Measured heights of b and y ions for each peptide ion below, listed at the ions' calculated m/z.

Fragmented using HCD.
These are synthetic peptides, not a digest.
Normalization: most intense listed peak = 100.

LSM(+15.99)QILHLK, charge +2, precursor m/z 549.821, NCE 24
147.113	21	y1
201.123	16	b2
260.197	26	y2
348.159	4	b3
397.256	33	y3
420.226	2	b7^2
449.763	62	y7^2
476.217	15	b4
476.768	1	b8^2
493.279	100	y8^2
510.340	37	y4
589.301	18	b5
623.424	20	y5
702.385	9	b6
751.482	27	y6
839.444	18	b7
898.518	23	y7
952.528	16	b8
985.550	16	y8

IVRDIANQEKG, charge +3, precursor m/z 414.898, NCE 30
204.134	41	y2
213.160	9	b2
242.648	54	b4^2
288.143	4	y5^2
333.177	24	y3
461.235	15	y4
484.288	100	b4
515.767	20	y9^2
520.280	5	b9^2
565.302	64	y10^2
575.278	45	y5
597.372	80	b5
646.315	13	y6
668.409	43	b6
782.452	11	b7

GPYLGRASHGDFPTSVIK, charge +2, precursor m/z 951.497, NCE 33
147.113	25	y1
155.081	15	b2
260.197	26	y2
318.145	21	b3
359.265	7	y3
431.229	5	b4
446.297	14	y4
470.243	4	b9^2
488.250	2	b5
498.754	4	b10^2
547.345	3	y5
556.268	55	b11^2
629.802	81	b12^2
644.398	27	y6
678.328	20	b13^2
715.389	7	b7
728.852	21	b14^2
772.368	31	b15^2
791.466	23	y7
792.928	2	y15^2
802.421	12	b8
821.902	24	b16^2
878.444	13	b17^2
906.493	3	y8
939.480	18	b9
963.515	6	y9
996.501	5	b10
1111.528	100	b11
1187.605	2	y11
1258.596	47	b12
1456.697	3	b14
1471.765	5	y14
1543.729	3	b15
1642.797	8	b16
1747.913	2	y16

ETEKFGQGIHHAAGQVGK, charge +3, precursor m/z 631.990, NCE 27
147.113	11	y1
204.134	26	y2
231.098	4	b2
303.203	9	y3
360.140	2	b3
384.212	32	y8^2
452.741	23	y9^2
537.794	6	y11^2
559.320	13	y6
564.278	21	b10^2
630.334	75	y13^2
632.807	100	b11^2
668.326	11	b12^2
703.868	81	y14^2
767.416	26	y8
767.916	25	y15^2
796.384	21	b15^2
832.437	23	y16^2
845.918	21	b16^2
874.429	21	b17^2
904.475	4	y9
990.489	6	b9
1127.548	9	b10

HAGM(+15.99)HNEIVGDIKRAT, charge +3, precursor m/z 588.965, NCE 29
120.066	1	y1
209.103	15	b2
275.613	2	b5^2
294.695	6	y5^2
332.635	18	b6^2
347.204	3	y3
352.208	2	y6^2
380.719	7	y7^2
397.156	100	b7^2
413.160	2	b4
430.253	9	y8^2
453.698	46	b8^2
475.299	6	y4
486.795	4	y9^2
503.232	11	b9^2
531.743	2	b10^2
550.219	5	b5
608.338	3	y11^2
664.262	1	b6
676.868	4	y12^2
703.410	7	y6
760.431	45	y7
778.896	9	y14^2
793.305	6	b7
814.415	8	y15^2
859.500	36	y8
906.389	4	b8
972.584	9	y9
1101.626	4	y10
1177.505	1	b11
1215.669	2	y11

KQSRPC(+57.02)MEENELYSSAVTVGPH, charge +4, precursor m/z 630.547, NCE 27
156.077	17	y1
253.130	6	y2
310.151	9	y3
409.219	4	y4
463.868	3	b11^3
501.562	1	b12^3
509.234	2	b8^2
510.267	11	y5
555.917	2	b13^3
573.755	2	b9^2
584.927	2	b14^3
609.336	13	y6
630.317	100	y12^2
680.373	6	y7
695.298	40	b11^2
704.323	1	b18^3
751.840	37	b12^2
767.405	8	y8
833.372	7	b13^2
854.437	9	y9
876.888	2	b14^2
955.922	3	b16^2
1017.500	5	y10